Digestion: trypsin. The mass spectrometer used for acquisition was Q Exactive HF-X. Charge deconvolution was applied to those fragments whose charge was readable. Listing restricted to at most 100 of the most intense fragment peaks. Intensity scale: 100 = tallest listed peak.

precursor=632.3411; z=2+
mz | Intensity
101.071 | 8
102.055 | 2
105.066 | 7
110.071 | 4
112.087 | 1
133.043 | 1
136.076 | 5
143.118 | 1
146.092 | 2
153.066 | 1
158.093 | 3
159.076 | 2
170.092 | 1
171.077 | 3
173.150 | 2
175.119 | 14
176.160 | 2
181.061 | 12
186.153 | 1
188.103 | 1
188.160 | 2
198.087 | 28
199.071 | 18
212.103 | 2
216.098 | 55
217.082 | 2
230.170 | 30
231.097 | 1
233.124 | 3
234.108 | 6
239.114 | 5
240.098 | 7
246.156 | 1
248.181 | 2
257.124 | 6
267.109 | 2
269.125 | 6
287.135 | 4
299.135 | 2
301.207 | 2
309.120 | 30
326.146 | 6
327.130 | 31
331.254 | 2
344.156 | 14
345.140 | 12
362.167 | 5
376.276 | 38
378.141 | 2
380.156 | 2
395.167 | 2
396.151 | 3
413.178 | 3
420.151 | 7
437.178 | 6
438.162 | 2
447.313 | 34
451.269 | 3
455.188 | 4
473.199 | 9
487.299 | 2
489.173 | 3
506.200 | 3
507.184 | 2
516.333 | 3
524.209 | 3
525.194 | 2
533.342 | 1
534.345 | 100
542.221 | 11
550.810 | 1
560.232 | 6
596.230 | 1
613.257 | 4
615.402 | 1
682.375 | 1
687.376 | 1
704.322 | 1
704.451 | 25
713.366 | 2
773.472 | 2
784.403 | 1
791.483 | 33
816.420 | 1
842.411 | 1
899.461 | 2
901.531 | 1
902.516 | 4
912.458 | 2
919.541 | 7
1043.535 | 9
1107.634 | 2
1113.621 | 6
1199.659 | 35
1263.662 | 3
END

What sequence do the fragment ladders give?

The neutral mass of the precursor (m/z 632.3411, 2+) is 1262.668 Da.

The y series goes from the C-terminus, and its starting value is water plus a proton (19.018):
y1 376.276: +357.258 = K(+229.16)
y2 447.313: +71.037 = A
y3 534.345: +87.032 = S
y5 704.451: +170.106 = tentatively A + V, or G + L/I, order unknown
y6 791.483: +87.032 = S
y7 919.541: +128.058 = Q
Taking the last y ion from MH+ leaves 344.13 = residues not identified by this step

b ladder, read from the N-terminal end, beginning with a proton (1.007):
b2 217.082: +216.075 = tentatively D + T, or E + S, order unknown
b3 345.140: +128.058 = Q
b4 473.199: +128.059 = Q
b5 560.232: +87.033 = S

These steps get as far as {216.075}QQS{170.106}SAK[TMT6plex], leaving the gaps open.

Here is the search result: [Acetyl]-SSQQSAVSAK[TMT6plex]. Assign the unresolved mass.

Gap 216.075 -> [Acetyl]-SS (216.075)
Gap 170.106 -> AV (170.106)
Whole peptide: calculated 1262.667 Da, measured 1262.668.

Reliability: secure, 99%
Peak annotations: 534.345 y3, 216.098 internal SQ, 376.276 y1, 447.313 y2, 791.483 y6, 327.130 b3-H2O, 230.170 whole tag, 198.087 internal SQ-H2O, 704.451 y5, 199.071 b2-H2O, 344.156 internal SQQ, 345.140 b3, 542.221 b5-H2O, 473.199 b4, 101.071 Q immonium, 919.541 y7, 326.146 internal SQQ-H2O, 257.124 internal QQ, 269.125 internal QSA-H2O, 560.232 b5, 287.135 internal QSA, 455.188 b4-H2O, 902.516 y7-NH3, 613.257 b6-H2O, 451.269 y7-H2O^2+, 516.333 y3-H2O, 102.055 a1, 217.082 b2, 773.472 y6-H2O, 159.076 internal SA, 615.402 y4-H2O, 901.531 y7-H2O, 188.103 internal SQ-CO